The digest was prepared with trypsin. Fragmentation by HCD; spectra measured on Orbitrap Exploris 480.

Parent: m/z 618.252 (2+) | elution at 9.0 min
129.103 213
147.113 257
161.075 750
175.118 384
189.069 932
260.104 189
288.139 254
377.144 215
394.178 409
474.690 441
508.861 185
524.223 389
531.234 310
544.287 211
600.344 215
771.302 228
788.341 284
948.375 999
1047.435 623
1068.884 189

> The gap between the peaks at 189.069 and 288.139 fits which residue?
The difference is 99.070, which corresponds to valine (V), residue mass 99.068.

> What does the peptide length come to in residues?
The peptide has 10 residues.

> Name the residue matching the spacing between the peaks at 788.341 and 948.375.
The interval measures 160.034 and matches cysteine (C) with carbamidomethylation, residue mass 160.031.

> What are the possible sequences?
GMVC(+57.02)QEHSC(+57.02)K
Probability: 0.99
Other candidates: nothing close

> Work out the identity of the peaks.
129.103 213 y_1-H2O+
147.113 257 y_1+
161.075 750 a_2+
175.118 384 none
189.069 932 b_2+
260.104 189 none
288.139 254 b_3+
377.144 215 y_3-NH3+
394.178 409 y_3+
474.690 441 y_7++
508.861 185 none
524.223 389 y_8++
531.234 310 y_4+
544.287 211 none
600.344 215 none
771.302 228 y_6-NH3+
788.341 284 y_6+
948.375 999 y_7+
1047.435 623 y_8+
1068.884 189 none

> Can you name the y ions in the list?
y1, y3, y4, y6, y7 and y8.